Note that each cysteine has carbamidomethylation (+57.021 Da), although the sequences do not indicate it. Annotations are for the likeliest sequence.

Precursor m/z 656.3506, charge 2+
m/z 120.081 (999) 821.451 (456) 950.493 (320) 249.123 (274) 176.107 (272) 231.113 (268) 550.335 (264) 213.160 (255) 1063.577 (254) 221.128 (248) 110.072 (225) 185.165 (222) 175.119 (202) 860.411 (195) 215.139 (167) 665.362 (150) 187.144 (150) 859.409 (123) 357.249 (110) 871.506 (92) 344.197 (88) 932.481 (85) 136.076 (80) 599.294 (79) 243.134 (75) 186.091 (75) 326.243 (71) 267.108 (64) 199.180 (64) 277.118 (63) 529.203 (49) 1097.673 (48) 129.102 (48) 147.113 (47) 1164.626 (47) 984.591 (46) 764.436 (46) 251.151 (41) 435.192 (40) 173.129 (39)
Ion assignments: 120.081 = imm(F); 136.076 = imm(Y); 175.119 = y1; 185.165 = int. VL-CO; 187.144 = int. TL-CO; 213.160 = int. VL; 215.139 = int. TL; 221.128 = a2; 231.113 = b2-H2O; 243.134 = int. LE; 249.123 = b2; 344.197 = b3-H2O; 550.335 = y4; 665.362 = y5; 764.436 = y6; 821.451 = y7; 932.481 = y8-H2O; 950.493 = y8; 1063.577 = y9; 1164.626 = y10
Candidate peptides:
  FTLEGVDYVLR: secure
Formula: C61H94N14O18; Theoretical neutral mass: 1310.6871 Da; Mass error: -0.3 ppm; Bonds covered: 8 of 10; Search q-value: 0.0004; Order not fixed by the main ion series: Y8-L10

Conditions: The study's record names Spodoptera frugiperda and Trichoplusia ni. Sample conditions: strain: Sf21; material: cells; extract: tryptic peptides, high pH reversed-phase prefractionated; method: MaxQuant Andromeda peak list, HCD FTMS. enzyme=trypsin. Fragment m/z values are singly charged equivalents where a charge could be assigned, and as recorded otherwise.